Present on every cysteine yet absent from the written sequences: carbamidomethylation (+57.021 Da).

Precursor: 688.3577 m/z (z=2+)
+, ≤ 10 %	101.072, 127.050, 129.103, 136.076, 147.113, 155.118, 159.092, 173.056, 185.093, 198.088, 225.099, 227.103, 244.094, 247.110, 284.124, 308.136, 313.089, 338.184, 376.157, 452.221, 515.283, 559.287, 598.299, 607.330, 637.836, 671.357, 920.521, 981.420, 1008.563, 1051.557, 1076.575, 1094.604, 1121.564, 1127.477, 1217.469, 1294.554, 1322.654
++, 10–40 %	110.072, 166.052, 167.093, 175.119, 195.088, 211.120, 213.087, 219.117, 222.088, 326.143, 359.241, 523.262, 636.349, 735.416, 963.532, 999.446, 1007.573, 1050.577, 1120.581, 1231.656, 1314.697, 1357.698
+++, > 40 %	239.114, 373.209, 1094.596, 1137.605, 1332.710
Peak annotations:
175.12,y1+
523.26,y4+
636.35,y5+
735.42,y6+
963.53,y8+
1050.58,y9+
1137.61,y10+
637.84,y11++
239.11,b2+
326.14,b3+
1120.58,y10-NH3+
308.14,b3-H2O+
211.12,a2+
110.07,H immonium
136.08,Y immonium
Leading candidate: THSSGK(+43.01)VLYNAR
Probability: 0.90
Modifications: carbamylation on K6
Calculated monoisotopic mass: 1374.7004 Da
Matched intensity: 35%
Bonds covered: 8 of 11
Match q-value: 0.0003
Neutral mass: 1374.701 Da
Residues the ladder does not order: G5-K6, Y9-A11

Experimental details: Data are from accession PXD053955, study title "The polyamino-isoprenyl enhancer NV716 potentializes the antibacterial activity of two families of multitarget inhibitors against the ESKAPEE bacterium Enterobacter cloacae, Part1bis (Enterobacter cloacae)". Material from Enterobacter cloacae was analysed. Experimental condition: strain: ATCC 23355; material: cell lysate; extract: streptavidin enrichment of click-labelled proteins. Digestion was done with trypsin. Spectra were acquired on Q Exactive Plus. Multiply charged fragments may be listed at their singly charged m/z, since the data were charge-deconvoluted.